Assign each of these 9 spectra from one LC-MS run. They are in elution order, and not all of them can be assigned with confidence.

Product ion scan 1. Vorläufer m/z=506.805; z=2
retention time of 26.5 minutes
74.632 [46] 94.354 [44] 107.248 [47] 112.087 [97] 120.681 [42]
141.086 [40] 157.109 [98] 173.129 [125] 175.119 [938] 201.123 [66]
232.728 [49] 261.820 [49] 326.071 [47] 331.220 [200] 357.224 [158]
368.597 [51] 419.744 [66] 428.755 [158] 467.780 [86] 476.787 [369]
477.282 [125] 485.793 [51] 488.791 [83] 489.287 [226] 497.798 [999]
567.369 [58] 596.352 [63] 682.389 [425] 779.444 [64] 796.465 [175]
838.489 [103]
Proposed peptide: SLRPLDRR
Assignment confidence: 75%
Assignments:
74.632 [46] [?] 94.354 [44] [?] 107.248 [47] [?] 112.087 [97] [immonium R-NH3] 120.681 [42] [?]
141.086 [40] [?] 157.109 [98] [y1-H2O] 173.129 [125] [a2] 175.119 [938] [y1] 201.123 [66] [b2]
232.728 [49] [?] 261.820 [49] [?] 326.071 [47] [?] 331.220 [200] [y2] 357.224 [158] [b3]
368.597 [51] [?] 419.744 [66] [b7^2] 428.755 [158] [?] 467.780 [86] [?] 476.787 [369] [?]
477.282 [125] [?] 485.793 [51] [?] 488.791 [83] [?] 489.287 [226] [?] 497.798 [999] [precursor-H2O^2]
567.369 [58] [?] 596.352 [63] [?] 682.389 [425] [b6] 779.444 [64] [?] 796.465 [175] [?]
838.489 [103] [b7]

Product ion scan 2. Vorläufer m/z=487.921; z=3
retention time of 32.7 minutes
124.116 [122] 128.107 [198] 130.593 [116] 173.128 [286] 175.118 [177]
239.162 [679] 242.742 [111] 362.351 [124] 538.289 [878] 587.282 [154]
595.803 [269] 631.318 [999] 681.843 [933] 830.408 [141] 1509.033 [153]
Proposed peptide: VTADVEEQKRMR
Assignment confidence: 90%
Bond coverage: 5 of 11; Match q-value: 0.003
Assignments:
124.116 [122] [?] 128.107 [198] [?] 130.593 [116] [?] 173.128 [286] [a2] 175.118 [177] [y1]
239.162 [679] [?] 242.742 [111] [?] 362.351 [124] [?] 538.289 [878] [y8^2] 587.282 [154] [y9-NH3^2]
595.803 [269] [y9^2] 631.318 [999] [y10^2] 681.843 [933] [y11^2] 830.408 [141] [?] 1509.033 [153] [?]

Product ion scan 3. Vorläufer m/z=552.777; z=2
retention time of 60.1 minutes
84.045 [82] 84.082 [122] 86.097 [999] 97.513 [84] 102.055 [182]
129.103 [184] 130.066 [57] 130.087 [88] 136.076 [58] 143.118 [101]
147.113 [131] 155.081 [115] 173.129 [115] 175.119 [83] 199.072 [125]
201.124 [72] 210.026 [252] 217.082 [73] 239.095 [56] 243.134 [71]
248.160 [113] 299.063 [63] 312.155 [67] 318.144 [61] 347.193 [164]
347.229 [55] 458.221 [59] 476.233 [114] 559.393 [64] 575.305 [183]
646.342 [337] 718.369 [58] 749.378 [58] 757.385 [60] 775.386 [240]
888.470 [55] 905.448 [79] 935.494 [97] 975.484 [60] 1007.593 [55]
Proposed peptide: ESLEAVEAEK
Assignment confidence: 99%
Bond coverage: 7 of 9; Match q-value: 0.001
Assignments:
84.045 [82] [immonium E-H2O] 84.082 [122] [immonium K-NH3] 86.097 [999] [immonium L/I] 97.513 [84] [?] 102.055 [182] [a1]
129.103 [184] [y1-H2O] 130.066 [57] [?] 130.087 [88] [y1-NH3] 136.076 [58] [?] 143.118 [101] [?]
147.113 [131] [y1] 155.081 [115] [?] 173.129 [115] [internal-SL-CO] 175.119 [83] [?] 199.072 [125] [b2-H2O]
201.124 [72] [internal-SL] 210.026 [252] [?] 217.082 [73] [b2] 239.095 [56] [?] 243.134 [71] [internal-LE]
248.160 [113] [?] 299.063 [63] [?] 312.155 [67] [b3-H2O] 318.144 [61] [?] 347.193 [164] [y3]
347.229 [55] [?] 458.221 [59] [y4-H2O] 476.233 [114] [y4] 559.393 [64] [?] 575.305 [183] [y5]
646.342 [337] [y6] 718.369 [58] [?] 749.378 [58] [?] 757.385 [60] [?] 775.386 [240] [y7]
888.470 [55] [y8] 905.448 [79] [?] 935.494 [97] [?] 975.484 [60] [?] 1007.593 [55] [?]

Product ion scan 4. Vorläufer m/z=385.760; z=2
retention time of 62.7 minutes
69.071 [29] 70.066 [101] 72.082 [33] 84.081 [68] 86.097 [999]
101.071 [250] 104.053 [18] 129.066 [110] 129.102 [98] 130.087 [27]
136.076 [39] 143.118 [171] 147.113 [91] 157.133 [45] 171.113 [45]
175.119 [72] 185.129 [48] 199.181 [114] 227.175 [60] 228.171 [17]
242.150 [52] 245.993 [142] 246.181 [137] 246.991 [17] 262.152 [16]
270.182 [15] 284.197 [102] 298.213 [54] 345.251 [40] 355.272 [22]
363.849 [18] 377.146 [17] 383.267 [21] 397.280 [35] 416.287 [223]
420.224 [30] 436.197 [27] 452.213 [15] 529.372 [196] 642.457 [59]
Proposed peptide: GAIIAVVK
Assignment confidence: 95%
Bond coverage: 6 of 7; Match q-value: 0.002
Assignments:
69.071 [29] [?] 70.066 [101] [?] 72.082 [33] [immonium V] 84.081 [68] [immonium K-NH3] 86.097 [999] [immonium L/I]
101.071 [250] [a2] 104.053 [18] [?] 129.066 [110] [b2] 129.102 [98] [y1-H2O] 130.087 [27] [y1-NH3]
136.076 [39] [?] 143.118 [171] [internal-AV-CO] 147.113 [91] [y1] 157.133 [45] [internal-AI-CO] 171.113 [45] [internal-AV]
175.119 [72] [?] 185.129 [48] [internal-AI] 199.181 [114] [internal-II-CO] 227.175 [60] [internal-II] 228.171 [17] [y2-H2O]
242.150 [52] [b3] 245.993 [142] [?] 246.181 [137] [y2] 246.991 [17] [?] 262.152 [16] [?]
270.182 [15] [internal-AVV] 284.197 [102] [internal-IAV] 298.213 [54] [internal-AII] 345.251 [40] [y3] 355.272 [22] [?]
363.849 [18] [?] 377.146 [17] [?] 383.267 [21] [internal-IAVV] 397.280 [35] [internal-IIAV] 416.287 [223] [y4]
420.224 [30] [?] 436.197 [27] [?] 452.213 [15] [?] 529.372 [196] [y5] 642.457 [59] [y6]

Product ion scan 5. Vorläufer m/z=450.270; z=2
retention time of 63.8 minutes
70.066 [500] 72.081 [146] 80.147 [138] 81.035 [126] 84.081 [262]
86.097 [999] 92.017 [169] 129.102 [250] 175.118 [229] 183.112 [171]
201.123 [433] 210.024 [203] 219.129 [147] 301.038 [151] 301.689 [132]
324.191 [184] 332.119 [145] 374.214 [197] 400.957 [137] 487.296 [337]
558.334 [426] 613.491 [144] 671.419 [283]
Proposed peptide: EVLALQAR
Assignment confidence: 95%
Bond coverage: 5 of 7; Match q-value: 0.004
Assignments:
70.066 [500] [?] 72.081 [146] [immonium V] 80.147 [138] [?] 81.035 [126] [?] 84.081 [262] [?]
86.097 [999] [immonium L/I] 92.017 [169] [?] 129.102 [250] [?] 175.118 [229] [y1] 183.112 [171] [?]
201.123 [433] [a2] 210.024 [203] [?] 219.129 [147] [?] 301.038 [151] [?] 301.689 [132] [?]
324.191 [184] [b3-H2O] 332.119 [145] [?] 374.214 [197] [y3] 400.957 [137] [?] 487.296 [337] [y4]
558.334 [426] [y5] 613.491 [144] [?] 671.419 [283] [y6]

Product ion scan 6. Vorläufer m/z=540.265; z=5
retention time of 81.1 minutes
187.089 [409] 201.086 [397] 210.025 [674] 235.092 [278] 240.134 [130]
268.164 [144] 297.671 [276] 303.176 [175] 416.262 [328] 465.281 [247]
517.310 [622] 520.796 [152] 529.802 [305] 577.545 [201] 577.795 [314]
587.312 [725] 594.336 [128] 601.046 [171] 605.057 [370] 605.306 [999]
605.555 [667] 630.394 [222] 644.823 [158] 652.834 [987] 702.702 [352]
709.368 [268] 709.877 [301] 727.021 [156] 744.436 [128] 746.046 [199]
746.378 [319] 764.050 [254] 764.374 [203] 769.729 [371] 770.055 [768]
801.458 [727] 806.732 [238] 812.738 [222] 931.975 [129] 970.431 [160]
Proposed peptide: unassigned
Seems to contain ions of: EAIMDEKGNLTLQR [z=3] - b2 201.086, y2 303.176, y3 416.262, y4 517.310, y5 630.394, y6 744.436, y7 801.458

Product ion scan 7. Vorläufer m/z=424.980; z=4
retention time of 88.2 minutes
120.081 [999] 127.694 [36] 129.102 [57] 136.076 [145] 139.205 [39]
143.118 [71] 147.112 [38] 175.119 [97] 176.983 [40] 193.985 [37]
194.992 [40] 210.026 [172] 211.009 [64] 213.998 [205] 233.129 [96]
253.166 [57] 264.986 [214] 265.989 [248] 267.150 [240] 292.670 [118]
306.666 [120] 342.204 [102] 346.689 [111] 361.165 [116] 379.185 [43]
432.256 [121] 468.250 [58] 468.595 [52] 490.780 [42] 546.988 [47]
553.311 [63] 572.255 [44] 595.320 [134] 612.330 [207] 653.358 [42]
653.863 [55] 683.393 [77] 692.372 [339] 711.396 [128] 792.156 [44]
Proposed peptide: FFPNRPFVPYKER
Assignment confidence: 90%
Bond coverage: 5 of 12; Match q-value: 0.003
Assignments:
120.081 [999] [immonium F] 127.694 [36] [?] 129.102 [57] [?] 136.076 [145] [immonium Y] 139.205 [39] [?]
143.118 [71] [?] 147.112 [38] [?] 175.119 [97] [y1] 176.983 [40] [?] 193.985 [37] [?]
194.992 [40] [?] 210.026 [172] [?] 211.009 [64] [?] 213.998 [205] [?] 233.129 [96] [?]
253.166 [57] [?] 264.986 [214] [?] 265.989 [248] [?] 267.150 [240] [a2] 292.670 [118] [?]
306.666 [120] [?] 342.204 [102] [?] 346.689 [111] [y5^2] 361.165 [116] [?] 379.185 [43] [?]
432.256 [121] [y3] 468.250 [58] [?] 468.595 [52] [?] 490.780 [42] [?] 546.988 [47] [?]
553.311 [63] [?] 572.255 [44] [?] 595.320 [134] [y4] 612.330 [207] [internal-PNRPF] 653.358 [42] [y10^2]
653.863 [55] [y10^2 M+1] 683.393 [77] [?] 692.372 [339] [y5] 711.396 [128] [internal-PNRPFV] 792.156 [44] [?]

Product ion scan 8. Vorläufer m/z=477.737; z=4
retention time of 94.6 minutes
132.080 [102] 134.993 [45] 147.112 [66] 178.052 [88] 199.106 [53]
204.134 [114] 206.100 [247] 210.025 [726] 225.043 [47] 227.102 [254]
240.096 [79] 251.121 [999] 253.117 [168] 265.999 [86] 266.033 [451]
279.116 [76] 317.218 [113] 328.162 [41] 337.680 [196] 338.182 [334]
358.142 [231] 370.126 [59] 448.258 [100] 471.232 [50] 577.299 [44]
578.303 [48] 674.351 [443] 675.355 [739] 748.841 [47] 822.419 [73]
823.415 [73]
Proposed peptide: none found

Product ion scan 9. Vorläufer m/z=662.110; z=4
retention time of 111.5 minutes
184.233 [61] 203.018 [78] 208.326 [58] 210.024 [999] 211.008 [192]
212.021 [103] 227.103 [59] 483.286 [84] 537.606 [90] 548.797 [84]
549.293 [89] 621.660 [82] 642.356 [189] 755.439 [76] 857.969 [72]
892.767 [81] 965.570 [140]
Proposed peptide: HNLLVSSHSLYDKDAPLLSALHSK
Assignment confidence: 60%
Assignments:
184.233 [61] [?] 203.018 [78] [?] 208.326 [58] [?] 210.024 [999] [?] 211.008 [192] [?]
212.021 [103] [?] 227.103 [59] [?] 483.286 [84] [y9^2] 537.606 [90] [?] 548.797 [84] [?]
549.293 [89] [?] 621.660 [82] [?] 642.356 [189] [y6] 755.439 [76] [y7] 857.969 [72] [?]
892.767 [81] [?] 965.570 [140] [y9]

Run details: Organisms in this study: Leishmania tarentolae and Trypanosoma cruzi cruzi. Proteolysis: trypsin. Instrument: Q Exactive.